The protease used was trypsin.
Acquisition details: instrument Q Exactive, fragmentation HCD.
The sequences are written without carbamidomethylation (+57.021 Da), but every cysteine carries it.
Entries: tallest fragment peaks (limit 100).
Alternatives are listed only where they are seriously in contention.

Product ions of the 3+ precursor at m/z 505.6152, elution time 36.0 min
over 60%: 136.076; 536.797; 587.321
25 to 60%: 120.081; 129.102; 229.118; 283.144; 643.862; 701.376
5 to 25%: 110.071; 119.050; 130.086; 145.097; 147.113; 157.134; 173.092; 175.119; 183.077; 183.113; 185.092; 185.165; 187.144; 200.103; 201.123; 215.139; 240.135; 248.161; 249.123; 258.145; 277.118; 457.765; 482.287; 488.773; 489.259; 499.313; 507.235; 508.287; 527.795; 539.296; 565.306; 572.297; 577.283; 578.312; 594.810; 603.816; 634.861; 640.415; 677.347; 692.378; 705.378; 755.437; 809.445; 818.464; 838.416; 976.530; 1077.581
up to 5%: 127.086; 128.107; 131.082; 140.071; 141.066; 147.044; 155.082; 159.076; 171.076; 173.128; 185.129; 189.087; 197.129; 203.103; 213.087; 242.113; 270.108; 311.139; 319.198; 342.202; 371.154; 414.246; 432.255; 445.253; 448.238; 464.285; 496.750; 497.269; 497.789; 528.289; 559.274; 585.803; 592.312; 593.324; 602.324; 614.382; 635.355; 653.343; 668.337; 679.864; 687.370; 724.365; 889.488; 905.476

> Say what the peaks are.
175.12 (y1 +R), 499.31 (y4 +PAR), 414.25 (y8(2+)), 457.77 (y9(2+) +S), 508.29 (y10(2+) +T), 536.80 (y11(2+) +G), 587.32 (y12(2+) +T), 643.86 (y13(2+) +L), 701.38 (y14(2+) +D), 229.12 (b2 +LD), 342.20 (b3 +L), 482.29 (y4-NH3), 527.80 (y11-H2O(2+)), 528.29 (y11-NH3(2+)), 578.31 (y12-H2O(2+)), 634.86 (y13-H2O(2+)), 635.36 (y13-NH3(2+)), 201.12 (a2)

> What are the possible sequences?
LDLTGTSGTAVPARR
Match probability: 0.99
Alternatives: none found

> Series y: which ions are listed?
y1, y4, y8, y9, y10, y11, y12, y13 and y14.

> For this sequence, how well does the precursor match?
Theoretical m/z 505.6144; mass error +1.7 ppm.

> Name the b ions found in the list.
b2 and b3.